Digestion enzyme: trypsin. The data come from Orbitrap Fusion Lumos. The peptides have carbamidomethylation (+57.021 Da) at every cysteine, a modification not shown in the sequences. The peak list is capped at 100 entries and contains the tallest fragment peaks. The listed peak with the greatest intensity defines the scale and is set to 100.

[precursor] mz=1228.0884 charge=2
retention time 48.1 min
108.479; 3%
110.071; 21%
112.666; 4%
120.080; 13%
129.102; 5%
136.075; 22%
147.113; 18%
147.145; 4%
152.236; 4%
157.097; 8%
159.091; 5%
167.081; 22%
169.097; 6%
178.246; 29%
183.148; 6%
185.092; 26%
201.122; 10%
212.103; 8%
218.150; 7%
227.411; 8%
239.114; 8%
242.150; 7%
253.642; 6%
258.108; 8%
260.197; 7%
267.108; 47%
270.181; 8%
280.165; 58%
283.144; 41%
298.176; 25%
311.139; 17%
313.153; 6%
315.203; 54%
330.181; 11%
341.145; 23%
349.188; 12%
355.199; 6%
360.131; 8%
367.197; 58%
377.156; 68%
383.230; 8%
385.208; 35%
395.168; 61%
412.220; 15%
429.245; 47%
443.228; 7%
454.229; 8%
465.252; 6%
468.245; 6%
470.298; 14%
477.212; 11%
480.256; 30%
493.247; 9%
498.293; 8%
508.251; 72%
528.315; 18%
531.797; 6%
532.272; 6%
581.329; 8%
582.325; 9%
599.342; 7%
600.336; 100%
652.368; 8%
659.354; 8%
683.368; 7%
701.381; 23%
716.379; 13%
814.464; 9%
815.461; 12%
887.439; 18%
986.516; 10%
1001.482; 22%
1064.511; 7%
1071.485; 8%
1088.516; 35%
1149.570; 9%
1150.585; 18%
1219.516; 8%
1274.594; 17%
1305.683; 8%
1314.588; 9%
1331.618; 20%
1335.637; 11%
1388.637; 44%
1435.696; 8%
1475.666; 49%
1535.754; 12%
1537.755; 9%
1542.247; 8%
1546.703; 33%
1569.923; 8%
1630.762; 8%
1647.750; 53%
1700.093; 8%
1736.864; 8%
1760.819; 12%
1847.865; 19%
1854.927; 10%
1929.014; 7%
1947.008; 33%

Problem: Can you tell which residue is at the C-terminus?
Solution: It is lysine (K).

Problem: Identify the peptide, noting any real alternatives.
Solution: FYPSLSITASGGWSNGNGMVNPAK
Est. probability: 0.99
Next best: none in contention

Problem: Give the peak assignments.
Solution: {"147.113": "y1", "218.150": "y2", "315.203": "y3", "429.245": "y4", "528.315": "y5", "659.354": "y6", "716.379": "y7", "887.439": "y9", "1001.482": "y10", "1088.516": "y11", "1274.594": "y12", "1331.618": "y13", "1388.637": "y14", "1475.666": "y15", "1546.703": "y16", "1647.750": "y17", "1847.865": "y19", "311.139": "b2", "129.102": "y1-H2O", "201.122": "y2-NH3", "298.176": "y3-NH3", "412.220": "y4-NH3", "1071.485": "y11-NH3", "1314.588": "y13-NH3", "1064.511": "y22-NH3^2", "477.212": "b4-H2O", "283.144": "a2", "360.131": "internal GNGM", "385.208": "internal PSLS", "498.293": "internal PSLSI", "599.342": "internal PSLSIT", "120.080": "imm(F)", "136.075": "imm(Y)", "159.091": "imm(W)"}

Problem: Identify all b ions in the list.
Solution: b2.

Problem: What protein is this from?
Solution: Efflux transporter outer membrane subunit (D2S45_00540, A0A3R8G7R4), residues 306 to 329; number of other genes with the same peptide: 10.

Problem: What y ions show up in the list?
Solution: y1, y2, y3, y4, y5, y6, y7, y9, y10, y11, y12, y13, y14, y15, y16, y17 and y19.

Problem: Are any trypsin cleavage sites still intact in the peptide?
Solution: It has none.